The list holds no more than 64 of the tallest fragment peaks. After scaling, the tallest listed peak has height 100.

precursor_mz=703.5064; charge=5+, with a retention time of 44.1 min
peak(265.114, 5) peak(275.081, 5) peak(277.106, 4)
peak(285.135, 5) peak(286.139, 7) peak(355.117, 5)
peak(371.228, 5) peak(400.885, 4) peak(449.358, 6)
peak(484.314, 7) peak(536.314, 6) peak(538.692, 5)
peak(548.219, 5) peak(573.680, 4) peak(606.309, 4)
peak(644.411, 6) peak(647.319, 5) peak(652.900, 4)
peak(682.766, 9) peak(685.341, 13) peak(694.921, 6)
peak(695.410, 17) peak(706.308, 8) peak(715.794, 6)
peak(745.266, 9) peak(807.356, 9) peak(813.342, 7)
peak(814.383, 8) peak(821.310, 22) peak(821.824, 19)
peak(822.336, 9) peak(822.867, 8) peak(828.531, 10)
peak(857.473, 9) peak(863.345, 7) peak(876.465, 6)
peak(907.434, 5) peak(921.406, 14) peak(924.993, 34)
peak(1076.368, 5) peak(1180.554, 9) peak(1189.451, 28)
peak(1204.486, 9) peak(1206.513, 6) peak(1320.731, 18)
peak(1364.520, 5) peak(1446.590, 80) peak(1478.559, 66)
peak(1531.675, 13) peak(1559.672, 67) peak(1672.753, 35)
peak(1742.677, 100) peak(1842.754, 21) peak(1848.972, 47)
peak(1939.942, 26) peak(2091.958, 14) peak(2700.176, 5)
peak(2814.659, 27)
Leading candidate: HFDEGNC[Carbamidomethyl]DTLKEILVTYNC[Carbamidomethyl]C[Carbamidomethyl]DDDYFNKK - 90%
PTMs: carbamidomethylation on C7, carbamidomethylation on C19 and carbamidomethylation on C20
Formula: C150H221N39O53S3
Theoretical neutral mass: 3512.4959 Da
Precursor error: -0.1 ppm
Intensity explained: 52%
Cleavages seen: 12 of 27
Matched peaks:
1742.677 y13
1446.590 b12
1559.672 b13
1478.559 y11
1672.753 b14
1189.451 b10
821.310 y12²⁺
1531.675 a13
682.766 y10²⁺
1204.486 y9
484.314 int(LKEI)
536.314 y4
538.692 b9²⁺
265.114 int(TY)
275.081 int(NC[Carbamidomethyl])
1364.520 y10
1076.368 b9
285.135 b2
371.228 int(LKE)

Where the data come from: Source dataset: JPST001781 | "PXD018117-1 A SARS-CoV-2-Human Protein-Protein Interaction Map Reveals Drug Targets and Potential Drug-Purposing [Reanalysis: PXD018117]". The peptides come from proteins digested with trypsin. The experiment used Q Exactive Plus as its mass spectrometer.